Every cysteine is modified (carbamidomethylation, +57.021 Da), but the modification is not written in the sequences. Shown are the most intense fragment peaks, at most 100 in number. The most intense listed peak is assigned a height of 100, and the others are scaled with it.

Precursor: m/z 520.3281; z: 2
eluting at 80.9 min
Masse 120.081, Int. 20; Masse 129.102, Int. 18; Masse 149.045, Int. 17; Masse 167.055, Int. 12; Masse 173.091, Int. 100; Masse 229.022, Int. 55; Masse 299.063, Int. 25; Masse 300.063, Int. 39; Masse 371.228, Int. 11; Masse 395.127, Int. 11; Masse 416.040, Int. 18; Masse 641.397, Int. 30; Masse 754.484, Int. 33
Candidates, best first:
1. KAAGISLLIPG (confidence 0.90)
Modifications: none; Calculated monoisotopic mass: 1038.6437 Da; Intensity explained: 45%; Bonds covered: 3 of 10; Protein's organism: Homo sapiens; Residues whose order the peaks leave open: K1-L7, P10-G11
Assignments: 173.091: y2, 641.397: b7, 754.484: b8, 371.228: internal GISL

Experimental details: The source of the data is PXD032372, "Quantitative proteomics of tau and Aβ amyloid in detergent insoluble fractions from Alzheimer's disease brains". In terms of species, the sample is from Homo sapiens. Conditions of this sample: material: frontal cortex; clinical group: Alzheimer's disease. The proteins had been digested by Lys-N. The instrument was Orbitrap Eclipse, and the fragmentation method was HCD.